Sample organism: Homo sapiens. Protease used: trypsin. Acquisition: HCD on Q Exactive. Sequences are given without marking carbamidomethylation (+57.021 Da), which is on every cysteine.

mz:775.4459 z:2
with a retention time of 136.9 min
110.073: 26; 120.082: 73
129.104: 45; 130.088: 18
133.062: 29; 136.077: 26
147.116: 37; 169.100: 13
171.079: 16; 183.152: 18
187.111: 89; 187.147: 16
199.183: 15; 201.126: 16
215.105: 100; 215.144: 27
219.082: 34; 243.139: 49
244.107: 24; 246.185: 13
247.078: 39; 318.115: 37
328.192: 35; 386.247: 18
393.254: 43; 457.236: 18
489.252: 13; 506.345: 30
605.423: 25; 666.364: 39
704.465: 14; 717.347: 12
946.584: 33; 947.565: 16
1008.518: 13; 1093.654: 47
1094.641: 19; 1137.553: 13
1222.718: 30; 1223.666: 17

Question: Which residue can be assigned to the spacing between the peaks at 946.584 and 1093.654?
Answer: Subtraction gives 147.070, which matches the residue mass of phenylalanine (F) (147.068).

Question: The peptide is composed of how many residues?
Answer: A total of 13 residues.

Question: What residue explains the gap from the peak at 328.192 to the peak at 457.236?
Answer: Between the peaks lies a gap of 129.044, matching glutamate (E), for which the residue mass is 129.043.

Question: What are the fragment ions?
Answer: y1 (147.116) | y2 (246.185) | y3 (393.254) | y4 (506.345) | y8 (946.584) | y9 (1093.654) | b2 (215.105) | b3 (328.192) | b4 (457.236) | y1-H2O (129.104) | y1-NH3 (130.088) | a2 (187.111) | internal LE-CO (215.144) | internal LE (243.139) | internal FNQV (489.252) | immonium F (120.082)

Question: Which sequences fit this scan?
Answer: DVLEFNQVVIFVK (99%)

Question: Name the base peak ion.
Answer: The peak at m/z 215.105 is assigned to b2, which represents the first 2 residues (DV), charge 1+.

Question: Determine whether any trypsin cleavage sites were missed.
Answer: None were missed.